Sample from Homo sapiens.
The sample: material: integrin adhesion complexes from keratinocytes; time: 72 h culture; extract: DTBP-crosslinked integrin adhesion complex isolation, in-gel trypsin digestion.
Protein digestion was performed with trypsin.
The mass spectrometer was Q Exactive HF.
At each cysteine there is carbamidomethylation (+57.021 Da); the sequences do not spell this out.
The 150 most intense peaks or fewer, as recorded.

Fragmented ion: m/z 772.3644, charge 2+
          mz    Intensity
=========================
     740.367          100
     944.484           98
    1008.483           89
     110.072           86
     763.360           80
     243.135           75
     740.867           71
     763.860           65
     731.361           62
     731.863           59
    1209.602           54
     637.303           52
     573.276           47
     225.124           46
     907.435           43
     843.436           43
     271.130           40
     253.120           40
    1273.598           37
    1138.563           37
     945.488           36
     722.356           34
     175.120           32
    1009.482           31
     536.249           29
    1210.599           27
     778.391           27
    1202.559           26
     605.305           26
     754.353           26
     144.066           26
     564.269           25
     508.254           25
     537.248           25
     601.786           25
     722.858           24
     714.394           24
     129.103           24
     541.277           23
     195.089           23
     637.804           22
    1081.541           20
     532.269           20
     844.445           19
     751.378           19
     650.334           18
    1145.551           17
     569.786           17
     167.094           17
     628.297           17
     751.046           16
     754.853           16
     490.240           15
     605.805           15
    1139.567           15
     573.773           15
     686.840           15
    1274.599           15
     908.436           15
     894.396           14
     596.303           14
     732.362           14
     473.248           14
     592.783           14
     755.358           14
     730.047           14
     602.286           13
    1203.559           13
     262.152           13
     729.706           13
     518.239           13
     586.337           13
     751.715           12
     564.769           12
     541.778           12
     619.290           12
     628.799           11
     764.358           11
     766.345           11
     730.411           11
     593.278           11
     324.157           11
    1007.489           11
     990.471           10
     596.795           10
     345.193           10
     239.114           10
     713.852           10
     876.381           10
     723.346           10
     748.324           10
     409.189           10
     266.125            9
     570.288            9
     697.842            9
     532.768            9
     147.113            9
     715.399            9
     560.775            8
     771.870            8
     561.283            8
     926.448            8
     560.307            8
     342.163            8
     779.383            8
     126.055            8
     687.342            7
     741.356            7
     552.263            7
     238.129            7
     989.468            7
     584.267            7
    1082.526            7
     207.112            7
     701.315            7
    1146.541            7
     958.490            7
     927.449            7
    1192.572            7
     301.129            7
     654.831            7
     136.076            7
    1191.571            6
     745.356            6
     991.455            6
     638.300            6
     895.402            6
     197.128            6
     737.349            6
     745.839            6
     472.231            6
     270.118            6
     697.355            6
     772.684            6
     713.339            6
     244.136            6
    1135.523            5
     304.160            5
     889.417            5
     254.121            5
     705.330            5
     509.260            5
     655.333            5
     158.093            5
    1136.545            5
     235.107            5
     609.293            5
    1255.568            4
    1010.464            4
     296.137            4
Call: (pyro)-QLSPNGGQEDTRMK
Probability: 90%
Theoretical neutral mass: 1542.7097 Da | Mass error: +3.0 ppm | Bond coverage: 6 of 13 | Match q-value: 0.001 | Neutral mass: 1542.714 Da | Stretches of unproven order: Q1-L2, S3-P4, N5-G7, D10-M13
Peak identities: y1 147.113, y5 650.334, y6 779.383, y7 907.435, y10 1135.523, b2 225.124, b7 637.303, b9 894.396, y1-H2O 129.103, y7-H2O 889.417, b2-H2O 207.112, b7-H2O 619.290, b8-NH3 748.324, b9-H2O 876.381, a2 197.128, precursor-H2O 2+ 763.360, b7 isotope 638.300, precursor-H2O 2+ isotope 763.860, precursor-H2O 2+ 2nd isotope 764.358, b9 isotope 895.402, y7 isotope 908.436